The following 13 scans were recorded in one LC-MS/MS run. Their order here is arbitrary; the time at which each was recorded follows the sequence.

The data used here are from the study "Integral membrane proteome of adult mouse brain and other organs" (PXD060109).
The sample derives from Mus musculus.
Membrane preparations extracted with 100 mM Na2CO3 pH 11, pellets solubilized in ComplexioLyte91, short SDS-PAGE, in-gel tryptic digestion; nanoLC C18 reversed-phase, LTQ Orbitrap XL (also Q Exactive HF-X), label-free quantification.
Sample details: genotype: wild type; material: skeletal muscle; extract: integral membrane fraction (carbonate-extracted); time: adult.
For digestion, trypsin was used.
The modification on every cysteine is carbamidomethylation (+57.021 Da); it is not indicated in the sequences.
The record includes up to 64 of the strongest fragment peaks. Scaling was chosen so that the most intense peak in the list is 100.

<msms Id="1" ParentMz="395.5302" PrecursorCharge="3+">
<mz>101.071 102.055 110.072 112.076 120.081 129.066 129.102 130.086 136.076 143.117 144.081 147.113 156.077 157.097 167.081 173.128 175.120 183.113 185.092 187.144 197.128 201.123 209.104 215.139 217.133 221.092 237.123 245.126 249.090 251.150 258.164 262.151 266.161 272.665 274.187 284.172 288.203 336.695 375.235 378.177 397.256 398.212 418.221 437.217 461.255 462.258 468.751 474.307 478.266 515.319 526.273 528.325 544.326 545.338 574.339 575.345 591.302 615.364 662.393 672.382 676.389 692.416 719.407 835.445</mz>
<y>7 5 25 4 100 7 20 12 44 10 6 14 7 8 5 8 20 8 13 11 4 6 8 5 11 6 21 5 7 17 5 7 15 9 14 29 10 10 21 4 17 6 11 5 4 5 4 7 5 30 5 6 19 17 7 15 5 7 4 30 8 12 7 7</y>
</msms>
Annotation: y1 at 147.113; y2 at 284.172; y3 at 397.256; y4 at 544.326; y4²⁺ at 272.665; y5 at 615.364; y6 at 672.382; y6²⁺ at 336.695; y7 at 835.445; y8²⁺ at 468.751; b2 at 249.090; y1-H2O at 129.102; y1-NH3 at 130.086; y2-H2O at 266.161; b2-CH4SO at 185.092; a2 at 221.092; int. GA-CO at 101.071; int. GA at 129.066; int. LH at 251.150; immonium H at 110.072; immonium F at 120.081; immonium Y at 136.076
Potential peptides: {"M[Oxidation]TTYGAFLHK": 0.99}
Elution time: 64.1 minutes

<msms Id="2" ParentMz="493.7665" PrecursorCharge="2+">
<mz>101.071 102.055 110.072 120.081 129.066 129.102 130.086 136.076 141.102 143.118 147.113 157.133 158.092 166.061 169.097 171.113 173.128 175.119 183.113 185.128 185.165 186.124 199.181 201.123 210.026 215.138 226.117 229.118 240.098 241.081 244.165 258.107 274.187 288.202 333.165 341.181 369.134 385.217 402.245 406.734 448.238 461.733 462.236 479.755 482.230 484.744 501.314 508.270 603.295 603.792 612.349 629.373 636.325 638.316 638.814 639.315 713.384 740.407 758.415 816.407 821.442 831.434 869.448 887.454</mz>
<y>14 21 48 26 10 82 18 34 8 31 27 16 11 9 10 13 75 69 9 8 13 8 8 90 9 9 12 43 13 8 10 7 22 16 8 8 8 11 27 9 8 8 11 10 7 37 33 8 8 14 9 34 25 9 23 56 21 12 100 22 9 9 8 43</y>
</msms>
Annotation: y1 at 175.119; y2 at 288.202; y3 at 402.245; y4 at 501.314; y5 at 629.373; y6 at 758.415; y7 at 887.454; b2 at 229.118; y1-NH3 at 158.092; y3-NH3 at 385.217; y5-NH3 at 612.349; y6-H2O at 740.407; y7-H2O at 869.448; a2 at 201.123; immonium Q at 101.071; immonium E at 102.055
Potential peptides: {"VEEQVNLR": 0.99}
Elution time: 45.5 minutes

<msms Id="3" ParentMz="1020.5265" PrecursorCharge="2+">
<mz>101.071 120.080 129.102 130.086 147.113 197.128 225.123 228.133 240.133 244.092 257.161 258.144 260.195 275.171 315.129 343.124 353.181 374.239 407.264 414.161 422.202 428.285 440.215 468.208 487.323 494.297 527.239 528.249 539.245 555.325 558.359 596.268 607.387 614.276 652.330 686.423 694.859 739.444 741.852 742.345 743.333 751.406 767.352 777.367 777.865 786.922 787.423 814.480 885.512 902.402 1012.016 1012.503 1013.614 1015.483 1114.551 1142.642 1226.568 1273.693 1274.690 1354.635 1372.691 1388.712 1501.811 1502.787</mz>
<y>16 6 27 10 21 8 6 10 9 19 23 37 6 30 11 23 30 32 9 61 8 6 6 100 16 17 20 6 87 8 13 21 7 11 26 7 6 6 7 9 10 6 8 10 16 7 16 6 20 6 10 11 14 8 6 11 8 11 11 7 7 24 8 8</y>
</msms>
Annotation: y1 at 147.113; y2 at 275.171; y3 at 374.239; y4 at 487.323; y5 at 558.359; y6 at 686.423; y7 at 814.480; y8 at 885.512; y9 at 1013.614; y10 at 1142.642; y11 at 1273.693; y12 at 1388.712; y12²⁺ at 694.859; y13 at 1501.811; y13²⁺ at 751.406; y14²⁺ at 786.922; b2 at 225.123; b3 at 353.181; b4 at 468.208; b5 at 539.245; b6 at 652.330; b7 at 767.352; b11 at 1226.568; b12 at 1354.635; b13²⁺ at 741.852; b14²⁺ at 777.367; y1-H2O at 129.102; y1-NH3 at 130.086; y2-H2O at 257.161; y2-NH3 at 258.144; a2 at 197.128; a4 at 440.215; precursor-NH3²⁺ at 1012.016; int. VQ at 228.133; int. QD at 244.092; int. QDA at 315.129; immonium Q at 101.071; b14²⁺ iso1 at 777.865; y11 iso1 at 1274.690
Potential peptides: {"[Gln->pyro-Glu]-QIQDAIDMEKAQQALVQK": 0.99}
Elution time: 115.4 minutes

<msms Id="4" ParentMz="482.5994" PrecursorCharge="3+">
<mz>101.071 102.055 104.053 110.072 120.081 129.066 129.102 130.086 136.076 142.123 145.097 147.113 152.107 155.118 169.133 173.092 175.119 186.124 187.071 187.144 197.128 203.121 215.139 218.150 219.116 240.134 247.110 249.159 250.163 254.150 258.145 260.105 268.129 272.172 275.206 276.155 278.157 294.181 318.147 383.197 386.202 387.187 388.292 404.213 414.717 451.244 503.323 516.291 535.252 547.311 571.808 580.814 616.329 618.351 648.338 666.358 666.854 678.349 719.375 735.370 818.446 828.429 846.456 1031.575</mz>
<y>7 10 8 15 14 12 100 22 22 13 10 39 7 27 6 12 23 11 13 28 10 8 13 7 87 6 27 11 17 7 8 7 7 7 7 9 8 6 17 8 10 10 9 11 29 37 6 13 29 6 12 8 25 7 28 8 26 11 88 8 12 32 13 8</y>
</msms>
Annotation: y1 at 147.113; y2 at 275.206; y3 at 388.292; y4 at 503.323; y5 at 618.351; y7 at 846.456; y9 at 1031.575; y9²⁺ at 516.291; y10²⁺ at 580.814; y11²⁺ at 616.329; y12²⁺ at 666.854; b2 at 215.139; y1-H2O at 129.102; y1-NH3 at 130.086; y10-H2O²⁺ at 571.808; b2-H2O at 197.128; a2 at 187.144; int. AEGK at 386.202; immonium E at 102.055
Potential peptides: {"LTAEGKDIDDLKK": 0.99}
Elution time: 49.0 minutes

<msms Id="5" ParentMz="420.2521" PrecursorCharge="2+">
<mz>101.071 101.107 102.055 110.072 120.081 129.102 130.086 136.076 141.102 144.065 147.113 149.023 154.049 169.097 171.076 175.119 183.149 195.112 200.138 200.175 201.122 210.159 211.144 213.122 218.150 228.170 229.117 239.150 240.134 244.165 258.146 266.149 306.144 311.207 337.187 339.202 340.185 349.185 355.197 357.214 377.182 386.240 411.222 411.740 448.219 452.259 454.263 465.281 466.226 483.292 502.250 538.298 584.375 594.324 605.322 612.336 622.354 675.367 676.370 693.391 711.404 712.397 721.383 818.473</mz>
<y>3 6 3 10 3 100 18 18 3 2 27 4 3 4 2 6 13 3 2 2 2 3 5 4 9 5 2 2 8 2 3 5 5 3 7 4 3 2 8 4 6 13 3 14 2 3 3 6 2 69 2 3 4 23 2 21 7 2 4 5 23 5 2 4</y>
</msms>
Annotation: y1 at 147.113; y2 at 218.150; y4 at 386.240; y5 at 483.292; y6 at 612.336; y7 at 711.404; b2 at 228.170; b3 at 357.214; b4 at 454.263; b6 at 622.354; b7 at 693.391; y1-H2O at 129.102; y1-NH3 at 130.086; y2-H2O at 200.138; y2-NH3 at 201.122; y6-H2O at 594.324; b2-H2O at 210.159; b2-NH3 at 211.144; b3-H2O at 339.202; b3-NH3 at 340.185; b7-NH3 at 676.370; a1 at 101.107; a2 at 200.175; precursor-NH3²⁺ at 411.740; int. PA-CO at 141.102; int. PA at 169.097; int. PP at 195.112; int. VE at 229.117; int. PAA at 240.134; int. PPA at 266.149; int. PPAA at 337.187; immonium E at 102.055
Potential peptides: {"KVEPPAAK": 0.99}
Elution time: 19.1 minutes

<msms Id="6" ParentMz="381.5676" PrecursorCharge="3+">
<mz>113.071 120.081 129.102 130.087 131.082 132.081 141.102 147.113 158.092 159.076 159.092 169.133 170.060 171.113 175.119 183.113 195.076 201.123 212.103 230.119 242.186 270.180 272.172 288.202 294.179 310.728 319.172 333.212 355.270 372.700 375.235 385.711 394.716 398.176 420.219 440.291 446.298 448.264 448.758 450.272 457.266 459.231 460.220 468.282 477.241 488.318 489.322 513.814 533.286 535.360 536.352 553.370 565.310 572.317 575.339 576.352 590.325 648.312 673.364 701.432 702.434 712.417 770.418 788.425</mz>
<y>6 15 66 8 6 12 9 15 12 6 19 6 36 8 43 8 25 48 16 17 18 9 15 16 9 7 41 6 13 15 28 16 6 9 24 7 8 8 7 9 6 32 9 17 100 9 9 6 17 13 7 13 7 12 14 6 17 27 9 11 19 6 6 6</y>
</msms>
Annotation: y1 at 175.119; y3 at 319.172; y4 at 420.219; y5 at 477.241; y6 at 590.325; y8 at 788.425; y8²⁺ at 394.716; b2 at 242.186; b3 at 355.270; b5 at 553.370; y1-NH3 at 158.092; y5-H2O at 459.231; y5-H2O²⁺ at 230.119; y6-H2O at 572.317; y7-H2O at 673.364; y8-H2O at 770.418; y8-H2O²⁺ at 385.711; b3-H2O²⁺ at 169.133; b5-H2O at 535.360; int. GT-CO at 131.082; int. GT at 159.076; int. LG at 171.113
Potential peptides: {"LKLPTLGTGSR": 0.99}
Elution time: 74.8 minutes

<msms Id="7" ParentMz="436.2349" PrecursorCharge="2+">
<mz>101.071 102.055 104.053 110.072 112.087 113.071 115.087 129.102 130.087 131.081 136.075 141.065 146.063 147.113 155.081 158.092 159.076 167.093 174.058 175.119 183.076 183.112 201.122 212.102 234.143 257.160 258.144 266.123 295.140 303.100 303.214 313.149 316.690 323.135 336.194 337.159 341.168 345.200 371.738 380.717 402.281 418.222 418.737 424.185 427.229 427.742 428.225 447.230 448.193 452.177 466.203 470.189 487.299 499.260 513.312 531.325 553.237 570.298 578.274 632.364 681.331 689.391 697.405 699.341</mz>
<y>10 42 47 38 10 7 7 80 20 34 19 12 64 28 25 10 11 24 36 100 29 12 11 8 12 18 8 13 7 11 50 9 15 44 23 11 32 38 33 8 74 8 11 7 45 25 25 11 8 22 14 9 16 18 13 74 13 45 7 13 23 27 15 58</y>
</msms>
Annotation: y1 at 175.119; y2 at 303.214; y3 at 402.281; y4 at 531.325; y5 at 632.364; y5²⁺ at 316.690; y6 at 689.391; y6²⁺ at 345.200; y7²⁺ at 380.717; b2 at 183.076; b5 at 470.189; y1-NH3 at 158.092; y4-H2O at 513.312; y4-H2O²⁺ at 257.160; y6-H2O²⁺ at 336.194; b4-H2O at 323.135; b5-H2O at 452.177; a2 at 155.081; a3 at 212.102; precursor-H2O²⁺ at 427.229; int. GT-CO at 131.081; int. GT-H2O at 141.065; int. GT at 159.076; immonium Q at 101.071; immonium E at 102.055; immonium R-NH3 at 112.087
Potential peptides: {"[Gln->pyro-Glu]-QAGTEVKR": 0.99}
Elution time: 22.6 minutes

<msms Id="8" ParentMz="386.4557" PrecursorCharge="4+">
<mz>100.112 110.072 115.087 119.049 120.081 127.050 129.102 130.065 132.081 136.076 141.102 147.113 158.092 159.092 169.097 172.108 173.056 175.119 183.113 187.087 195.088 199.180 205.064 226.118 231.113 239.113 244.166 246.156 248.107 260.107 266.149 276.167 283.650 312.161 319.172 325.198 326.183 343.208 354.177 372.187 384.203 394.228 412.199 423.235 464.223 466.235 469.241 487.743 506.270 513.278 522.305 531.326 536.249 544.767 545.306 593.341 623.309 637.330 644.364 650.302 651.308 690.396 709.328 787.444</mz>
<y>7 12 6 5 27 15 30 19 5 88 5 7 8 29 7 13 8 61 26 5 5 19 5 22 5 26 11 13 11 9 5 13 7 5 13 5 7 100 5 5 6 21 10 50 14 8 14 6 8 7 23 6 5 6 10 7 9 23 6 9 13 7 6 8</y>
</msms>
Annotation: y1 at 175.119; y3 at 319.172; y4 at 466.235; y6 at 709.328; y8²⁺ at 487.743; y9²⁺ at 544.767; y1-NH3 at 158.092; y9-NH3²⁺ at 536.249; immonium H at 110.072; immonium F at 120.081
Potential peptides: {"EVLLNHKNEFSGR": 0.99}
Probable second peptide in the scan: GDAKPPAVFTR, charge 3, m/z 386.88; its peaks: b2 at 173.056; y2 at 276.167; b4 at 372.187; y3 at 423.235; b5 at 469.241; y4 at 522.305; y5 at 593.341; b7 at 637.330; y6 at 690.396; y7 at 787.444
Elution time: 52.5 minutes

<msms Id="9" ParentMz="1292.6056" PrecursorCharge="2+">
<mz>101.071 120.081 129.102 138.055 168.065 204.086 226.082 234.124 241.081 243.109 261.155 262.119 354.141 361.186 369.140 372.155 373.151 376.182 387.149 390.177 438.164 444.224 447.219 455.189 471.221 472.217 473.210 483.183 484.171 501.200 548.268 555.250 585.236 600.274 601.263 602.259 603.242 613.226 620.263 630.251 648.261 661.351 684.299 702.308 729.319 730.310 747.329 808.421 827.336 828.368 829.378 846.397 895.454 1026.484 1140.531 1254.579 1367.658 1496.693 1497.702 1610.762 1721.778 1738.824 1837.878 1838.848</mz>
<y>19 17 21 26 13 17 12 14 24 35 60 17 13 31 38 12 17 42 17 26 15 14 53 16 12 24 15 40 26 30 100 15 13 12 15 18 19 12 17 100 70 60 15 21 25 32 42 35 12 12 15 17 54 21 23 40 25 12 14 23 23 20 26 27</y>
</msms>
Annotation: y2 at 261.155; y3 at 376.182; y4 at 447.219; y5 at 548.268; y6 at 661.351; y7 at 808.421; y8 at 895.454; y9 at 1026.484; y10 at 1140.531; y11 at 1254.579; y12 at 1367.658; y13 at 1496.693; y14 at 1610.762; y15 at 1738.824; y16 at 1837.878; b3 at 387.149; b4 at 501.200; b5 at 648.261; b6 at 747.329; b7 at 846.397; y1-H2O at 129.102; y15-NH3 at 1721.778; b2-H2O at 241.081; b3-H2O at 369.140; b4-H2O at 483.183; b4-NH3 at 484.171; b5-H2O at 630.251; b6-H2O at 729.319; b6-NH3 at 730.310; b7-NH3 at 829.378; a5 at 620.263; int. NF-CO at 234.124; int. QN at 243.109; int. NF at 262.119; int. NFV at 361.186; int. QNF at 390.177; int. VQNE at 471.221; immonium Q at 101.071; immonium F at 120.081; y13 iso1 at 1497.702
Potential peptides: {"EEQNFVVQNEINNMSFLTADNK": 0.99}
Elution time: 127.8 minutes

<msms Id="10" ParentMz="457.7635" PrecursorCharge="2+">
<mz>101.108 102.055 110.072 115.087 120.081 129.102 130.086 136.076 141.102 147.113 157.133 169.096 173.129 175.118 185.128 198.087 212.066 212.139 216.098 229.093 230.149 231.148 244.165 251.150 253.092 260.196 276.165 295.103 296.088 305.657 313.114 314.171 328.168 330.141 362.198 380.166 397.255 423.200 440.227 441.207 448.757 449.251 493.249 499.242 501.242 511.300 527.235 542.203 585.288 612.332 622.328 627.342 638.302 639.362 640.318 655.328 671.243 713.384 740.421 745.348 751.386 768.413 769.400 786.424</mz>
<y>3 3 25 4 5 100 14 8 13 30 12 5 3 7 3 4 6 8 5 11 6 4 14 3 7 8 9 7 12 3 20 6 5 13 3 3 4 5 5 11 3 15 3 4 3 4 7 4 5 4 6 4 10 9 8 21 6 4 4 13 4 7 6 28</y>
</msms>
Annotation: y1 at 147.113; y2 at 260.196; y3 at 397.255; y4 at 511.300; y5 at 639.362; y6 at 786.424; b5 at 655.328; b5²⁺ at 328.168; b6 at 768.413; y1-H2O at 129.102; y1-NH3 at 130.086; y5-NH3 at 622.328; y6-NH3 at 769.400; b4-NH3 at 501.242; b5-NH3 at 638.302; b6-NH3 at 751.386; a1 at 101.108; a6 at 740.421; precursor-H2O²⁺ at 448.757; precursor-NH3²⁺ at 449.251; int. QNH at 380.166; int. QNHI at 493.249; int. FQNH at 527.235; immonium H at 110.072; immonium F at 120.081
Potential peptides: {"KFQNHIK": 0.99}
Elution time: 17.6 minutes

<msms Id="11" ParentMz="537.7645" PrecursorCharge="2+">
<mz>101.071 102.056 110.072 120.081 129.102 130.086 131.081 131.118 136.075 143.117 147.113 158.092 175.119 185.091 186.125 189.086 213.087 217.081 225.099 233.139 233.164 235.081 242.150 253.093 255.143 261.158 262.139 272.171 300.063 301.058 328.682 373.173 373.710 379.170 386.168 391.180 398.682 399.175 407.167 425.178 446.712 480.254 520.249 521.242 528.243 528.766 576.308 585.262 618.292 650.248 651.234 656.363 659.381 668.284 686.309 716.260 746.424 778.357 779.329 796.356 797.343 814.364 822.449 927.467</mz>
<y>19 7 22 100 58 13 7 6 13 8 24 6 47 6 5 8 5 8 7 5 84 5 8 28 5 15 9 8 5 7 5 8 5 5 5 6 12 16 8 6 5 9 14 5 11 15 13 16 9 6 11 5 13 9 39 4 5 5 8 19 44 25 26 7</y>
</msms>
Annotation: y1 at 147.113; y2 at 262.139; y3 at 391.180; y4 at 528.243; y5 at 585.262; y6 at 686.309; y7 at 814.364; y8 at 927.467; b2 at 261.158; y1-H2O at 129.102; y1-NH3 at 130.086; y3-H2O at 373.173; y7-NH3 at 797.343; y7-NH3²⁺ at 399.175; b7-NH3 at 796.356; b7-NH3²⁺ at 398.682; a2 at 233.164; precursor-H2O²⁺ at 528.766; int. LQ at 242.150; int. TGHE at 425.178; immonium Q at 101.071; immonium E at 102.056; immonium H at 110.072; immonium F at 120.081
Potential peptides: {"FLQTGHEDK": 0.99}
Elution time: 28.6 minutes

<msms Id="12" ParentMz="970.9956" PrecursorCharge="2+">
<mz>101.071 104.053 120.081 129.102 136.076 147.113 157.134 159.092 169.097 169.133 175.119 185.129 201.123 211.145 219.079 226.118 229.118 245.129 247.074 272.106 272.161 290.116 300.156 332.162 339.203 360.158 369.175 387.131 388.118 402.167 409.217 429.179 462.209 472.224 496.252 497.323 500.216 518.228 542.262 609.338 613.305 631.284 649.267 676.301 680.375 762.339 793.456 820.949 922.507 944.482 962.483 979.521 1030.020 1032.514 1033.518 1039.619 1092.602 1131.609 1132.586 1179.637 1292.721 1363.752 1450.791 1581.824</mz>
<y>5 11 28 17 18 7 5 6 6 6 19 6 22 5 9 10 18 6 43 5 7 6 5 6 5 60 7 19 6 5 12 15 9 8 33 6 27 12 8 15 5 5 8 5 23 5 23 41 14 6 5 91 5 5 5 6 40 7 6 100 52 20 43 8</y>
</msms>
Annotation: y1 at 175.119; y3 at 409.217; y4 at 496.252; y5 at 609.338; y6 at 680.375; y7 at 793.456; y8 at 922.507; y9 at 979.521; y10 at 1092.602; y11 at 1179.637; y12 at 1292.721; y13 at 1363.752; y14 at 1450.791; y15 at 1581.824; b2 at 247.074; b3 at 360.158; b6 at 649.267; a2 at 219.079; a3 at 332.162; int. AL-CO at 157.134; int. AL at 185.129; int. LS at 201.123; int. DL at 229.118; int. MSA-H2O at 272.106; int. SAL at 272.161; int. MSA at 290.116; int. LGE at 300.156; immonium M at 104.053; immonium F at 120.081
Potential peptides: {"MDLMSALSLGELALSFSR": 0.99}
Elution time: 147.6 minutes

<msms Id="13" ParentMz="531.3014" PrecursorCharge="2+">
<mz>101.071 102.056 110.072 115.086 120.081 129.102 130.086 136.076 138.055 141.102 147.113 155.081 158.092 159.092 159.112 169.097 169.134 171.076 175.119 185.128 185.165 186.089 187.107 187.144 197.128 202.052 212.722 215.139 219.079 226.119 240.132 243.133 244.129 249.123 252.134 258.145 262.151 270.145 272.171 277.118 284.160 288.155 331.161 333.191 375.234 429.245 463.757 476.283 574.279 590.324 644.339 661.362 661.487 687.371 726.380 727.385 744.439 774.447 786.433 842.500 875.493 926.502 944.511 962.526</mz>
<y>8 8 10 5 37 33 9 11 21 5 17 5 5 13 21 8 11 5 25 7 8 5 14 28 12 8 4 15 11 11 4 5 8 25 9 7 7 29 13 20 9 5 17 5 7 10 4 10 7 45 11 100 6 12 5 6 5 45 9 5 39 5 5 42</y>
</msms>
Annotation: y1 at 175.119; y2 at 262.151; y3 at 375.234; y4 at 476.283; y5 at 590.324; y6 at 661.362; y7 at 774.447; y8 at 875.493; y9 at 962.526; b2 at 187.107; b3 at 288.155; b7 at 687.371; y1-NH3 at 158.092; y6-NH3 at 644.339; y8-H2O²⁺ at 429.245; y9-H2O at 944.511; b2-H2O at 169.097; b3-H2O at 270.145; a2 at 159.112; int. LA at 185.128; int. TL-CO at 187.144; int. TL-H2O at 197.128; int. TL at 215.139
Potential peptides: {"VSTLANTLSR": 0.99}
Elution time: 60.3 minutes